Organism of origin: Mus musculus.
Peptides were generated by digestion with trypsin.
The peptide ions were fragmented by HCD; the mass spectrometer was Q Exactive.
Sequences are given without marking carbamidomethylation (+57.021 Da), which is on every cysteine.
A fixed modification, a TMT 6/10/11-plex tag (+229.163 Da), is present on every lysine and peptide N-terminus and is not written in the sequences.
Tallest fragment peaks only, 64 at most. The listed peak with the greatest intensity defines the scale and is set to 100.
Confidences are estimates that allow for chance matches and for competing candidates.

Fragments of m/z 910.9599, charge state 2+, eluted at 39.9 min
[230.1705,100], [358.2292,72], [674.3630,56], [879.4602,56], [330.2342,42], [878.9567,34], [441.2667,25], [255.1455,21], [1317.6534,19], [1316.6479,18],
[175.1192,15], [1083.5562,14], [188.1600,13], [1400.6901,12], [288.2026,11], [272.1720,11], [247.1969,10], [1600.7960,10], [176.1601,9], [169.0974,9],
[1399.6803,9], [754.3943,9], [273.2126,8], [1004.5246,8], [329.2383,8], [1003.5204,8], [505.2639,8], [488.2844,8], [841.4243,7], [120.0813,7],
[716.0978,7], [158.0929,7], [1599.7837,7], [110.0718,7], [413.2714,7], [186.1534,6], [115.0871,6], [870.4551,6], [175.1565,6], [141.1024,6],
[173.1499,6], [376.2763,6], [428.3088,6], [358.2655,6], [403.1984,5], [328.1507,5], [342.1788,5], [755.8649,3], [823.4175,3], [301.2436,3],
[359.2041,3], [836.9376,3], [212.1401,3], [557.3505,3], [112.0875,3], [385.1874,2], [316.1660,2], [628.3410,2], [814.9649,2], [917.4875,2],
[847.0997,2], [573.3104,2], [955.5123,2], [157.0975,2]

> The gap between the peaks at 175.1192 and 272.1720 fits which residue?
They sit 97.0528 apart, and that matches proline (P) (residue mass 97.0528).

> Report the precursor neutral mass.
The calculation (m/z − 1.00728) × 2 returns 1819.905 Da.

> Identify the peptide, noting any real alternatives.
1. QM(+15.99)PSESLEPAFSPR (0.99)

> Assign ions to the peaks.
112.0875 is R-NH3 immonium, 120.0813 is F immonium, 158.0929 is y1-NH3, 175.1192 is y1, 230.1705 is whole tag, 255.1455 is y2-NH3, 272.1720 is y2, 316.1660 is internal PAF, 330.2342 is a1, 342.1788 is y3-NH3, 358.2292 is b1, 359.2041 is y3, 403.1984 is internal PAFS, 441.2667 is b2-CH4SO, 505.2639 is b2, 674.3630 is y6, 754.3943 is b5-CH4SO, 841.4243 is b6-CH4SO, 878.9567 is p-CH4SO 2+, 879.4602 is p-CH4SO 2+ isotope, 1003.5204 is y9, 1004.5246 is y9 isotope, 1083.5562 is b8-CH4SO, 1316.6479 is y12, 1317.6534 is y12 isotope, 1399.6803 is y13-CH4SO, 1400.6901 is y13-CH4SO isotope

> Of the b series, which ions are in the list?
b1 and b2.

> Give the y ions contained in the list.
y1, y2, y3, y6, y9 and y12.

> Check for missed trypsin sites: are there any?
Zero missed sites.

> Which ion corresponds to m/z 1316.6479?
The identity of the m/z 1316.6479 peak is y12: the last 12 residues (PSESLEPAFSPR), charge 1+.